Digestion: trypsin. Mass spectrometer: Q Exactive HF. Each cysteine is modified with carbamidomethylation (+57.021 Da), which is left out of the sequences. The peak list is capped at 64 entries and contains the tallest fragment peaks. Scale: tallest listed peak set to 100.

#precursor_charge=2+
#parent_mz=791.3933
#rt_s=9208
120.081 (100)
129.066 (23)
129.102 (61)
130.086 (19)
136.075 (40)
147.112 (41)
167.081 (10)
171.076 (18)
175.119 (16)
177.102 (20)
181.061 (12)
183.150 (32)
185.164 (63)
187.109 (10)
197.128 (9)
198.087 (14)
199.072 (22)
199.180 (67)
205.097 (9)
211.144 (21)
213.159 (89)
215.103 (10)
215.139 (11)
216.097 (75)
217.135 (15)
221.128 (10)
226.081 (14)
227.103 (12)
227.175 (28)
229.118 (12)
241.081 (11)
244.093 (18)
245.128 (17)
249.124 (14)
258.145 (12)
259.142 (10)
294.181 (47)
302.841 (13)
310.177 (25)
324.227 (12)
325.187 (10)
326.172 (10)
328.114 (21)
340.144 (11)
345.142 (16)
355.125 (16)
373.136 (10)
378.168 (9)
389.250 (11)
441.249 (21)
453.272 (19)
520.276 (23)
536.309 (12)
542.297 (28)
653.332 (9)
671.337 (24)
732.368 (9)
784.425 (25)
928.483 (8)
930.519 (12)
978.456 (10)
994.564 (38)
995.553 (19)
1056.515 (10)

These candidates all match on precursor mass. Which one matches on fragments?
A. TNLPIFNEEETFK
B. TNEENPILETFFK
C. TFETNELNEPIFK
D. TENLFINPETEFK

B
The b and y ions that match come to 3 for A, 9 for B, 4 for C and 3 for D.

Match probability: 99%
Fragment assignments: 120.081 [imm. F] | 129.102 [y1-H2O] | 130.086 [y1-NH3] | 147.112 [y1] | 198.087 [b2-H2O] | 199.072 [b2-NH3] | 216.097 [b2] | 294.181 [y2] | 324.227 [int(PIL)] | 325.187 [int(NPI)] | 328.114 [b3-NH3] | 345.142 [b3] | 355.125 [int(NEE-H2O)] | 373.136 [int(NEE)] | 378.168 [int(ETF)] | 441.249 [y3] | 453.272 [int(PILE)] | 542.297 [y4] | 653.332 [y5-H2O] | 671.337 [y5] | 784.425 [y6] | 994.564 [y8]